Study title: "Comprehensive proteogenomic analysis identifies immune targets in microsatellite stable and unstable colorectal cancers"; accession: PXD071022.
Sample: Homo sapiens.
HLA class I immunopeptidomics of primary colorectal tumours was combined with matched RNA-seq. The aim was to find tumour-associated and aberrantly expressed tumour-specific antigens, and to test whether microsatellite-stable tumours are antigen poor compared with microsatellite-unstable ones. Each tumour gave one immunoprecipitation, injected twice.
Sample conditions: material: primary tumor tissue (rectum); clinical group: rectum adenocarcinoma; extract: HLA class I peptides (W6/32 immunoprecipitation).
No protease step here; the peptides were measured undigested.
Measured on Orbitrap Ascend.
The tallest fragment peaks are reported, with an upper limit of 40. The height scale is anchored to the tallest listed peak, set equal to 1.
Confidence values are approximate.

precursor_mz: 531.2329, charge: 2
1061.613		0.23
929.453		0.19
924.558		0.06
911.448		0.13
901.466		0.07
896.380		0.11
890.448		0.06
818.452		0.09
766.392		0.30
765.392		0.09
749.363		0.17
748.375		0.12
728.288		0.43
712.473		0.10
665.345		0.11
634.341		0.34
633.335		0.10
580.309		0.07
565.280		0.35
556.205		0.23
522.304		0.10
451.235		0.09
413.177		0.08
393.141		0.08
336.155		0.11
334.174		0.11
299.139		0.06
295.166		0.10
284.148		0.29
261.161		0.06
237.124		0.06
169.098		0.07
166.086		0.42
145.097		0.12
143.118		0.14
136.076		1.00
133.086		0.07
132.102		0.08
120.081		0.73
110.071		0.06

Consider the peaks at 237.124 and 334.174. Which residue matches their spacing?
The two peaks differ by 97.050; this matches proline (P), residue mass 97.053.

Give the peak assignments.
y1 +F (166.086) | y2 +A (237.124) | y3 +P (334.174) | b3 +TAY (336.155) | b6 +YND (728.288) | b8 +PA (896.380) | a2 (145.097) | int. PA (169.098) | int. YND (393.141) | int. YYND (556.205) | imm(F) (120.081) | imm(Y) (136.076)

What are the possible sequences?
#1 TAYYNDPAF, near certain

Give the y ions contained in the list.
y1, y2 and y3.

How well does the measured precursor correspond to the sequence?
Expected m/z 531.2324; deviation +1.0 ppm.

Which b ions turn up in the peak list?
b3, b6 and b8.

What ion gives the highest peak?
Peak m/z 136.076 -> imm(Y): the immonium ion of tyrosine.